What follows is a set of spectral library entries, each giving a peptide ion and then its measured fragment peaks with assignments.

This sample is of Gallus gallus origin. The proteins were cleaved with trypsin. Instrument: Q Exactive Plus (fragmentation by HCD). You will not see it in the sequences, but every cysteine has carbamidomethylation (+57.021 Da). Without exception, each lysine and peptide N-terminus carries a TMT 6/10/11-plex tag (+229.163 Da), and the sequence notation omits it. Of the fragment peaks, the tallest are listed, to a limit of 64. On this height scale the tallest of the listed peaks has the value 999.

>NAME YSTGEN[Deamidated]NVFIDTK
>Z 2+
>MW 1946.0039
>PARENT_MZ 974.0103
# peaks
* 1941.485 46
* 1791.871 66
* 1789.869 291
* 1788.891 88
* 1773.869 63
* 1772.825 63
* 1717.854 62
* 1554.780 88 = y12
* 1470.669 255 = b11
* 1419.435 52
* 1404.674 151
* 1366.706 66 = y10
* 1355.656 100 = b10
* 1242.583 154 = b9
* 1236.608 116
* 1180.641 134 = y8
* 1095.515 109 = b8
* 1065.610 464 = y7
* 1047.586 50 = y7-H2O
* 996.446 143 = b7
* 965.500 205 = p-NH3²⁺
* 965.001 131 = p-H2O²⁺
* 952.018 79
* 951.554 64 = y6
* 942.469 52
* 923.462 77
* 882.402 640 = b6
* 881.403 68
* 852.501 166 = y5
* 838.379 47
* 785.388 119
* 767.372 206 = b5
* 739.378 61 = a5
* 728.473 70
* 727.473 52
* 711.453 66
* 705.432 136 = y4
* 655.429 46
* 638.328 46 = b4
* 592.348 256 = y3
* 581.310 94 = b3
* 543.370 145
* 480.266 181 = b2
* 477.323 999 = y2
* 476.319 48
* 463.305 48
* 430.286 94
* 393.232 321 = b1
* 376.275 243 = y1
* 365.239 144 = a1
* 359.214 59
* 351.179 43
* 343.255 64
* 276.167 175
* 230.170 830 = intact tag
* 229.165 54
* 188.161 114
* 175.156 68
* 138.055 71
* 119.291 36
* 108.224 82
* 100.076 37
Chance of being right: 98%